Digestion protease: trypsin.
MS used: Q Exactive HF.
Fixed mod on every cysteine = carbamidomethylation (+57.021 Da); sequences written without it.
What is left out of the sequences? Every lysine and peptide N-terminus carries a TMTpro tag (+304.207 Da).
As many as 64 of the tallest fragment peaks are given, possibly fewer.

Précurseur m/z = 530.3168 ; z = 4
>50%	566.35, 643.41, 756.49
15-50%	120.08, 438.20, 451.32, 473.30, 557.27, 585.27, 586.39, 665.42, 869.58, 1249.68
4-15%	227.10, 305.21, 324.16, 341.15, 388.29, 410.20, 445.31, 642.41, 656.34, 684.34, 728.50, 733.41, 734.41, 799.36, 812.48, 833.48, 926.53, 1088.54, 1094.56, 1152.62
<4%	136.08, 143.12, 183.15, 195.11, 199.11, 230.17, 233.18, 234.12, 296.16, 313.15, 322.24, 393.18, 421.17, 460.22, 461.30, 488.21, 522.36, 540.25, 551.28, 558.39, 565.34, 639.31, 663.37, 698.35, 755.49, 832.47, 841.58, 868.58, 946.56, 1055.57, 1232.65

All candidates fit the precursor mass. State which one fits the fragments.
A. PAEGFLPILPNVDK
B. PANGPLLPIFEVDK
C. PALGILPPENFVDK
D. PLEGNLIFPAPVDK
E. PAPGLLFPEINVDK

The answer is C. Matching b and y ions: 4 for A, 4 for B, 13 for C, 3 for D and 4 for E.

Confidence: 0.99
Assigned peaks: 120.08 (Imm-F), 195.11 (int PP), 199.11 (int PE-CO), 227.10 (int PE), 305.21 (intact tag), 324.16 (int PPE), 341.15 (int PEN), 438.20 (int PPEN), 445.31 (a2), 451.32 (y1), 473.30 (b2), 488.21 (int PENF), 558.39 (a3), 566.35 (y2), 585.27 (int PPENF), 586.39 (b3), 643.41 (b4), 665.42 (y3), 684.34 (int PPENFV), 728.50 (a5), 756.49 (b5), 812.48 (y4), 841.58 (a6), 869.58 (b6), 926.53 (y5), 1055.57 (y6), 1152.62 (y7), 1232.65 (y8-NH3), 1249.68 (y8)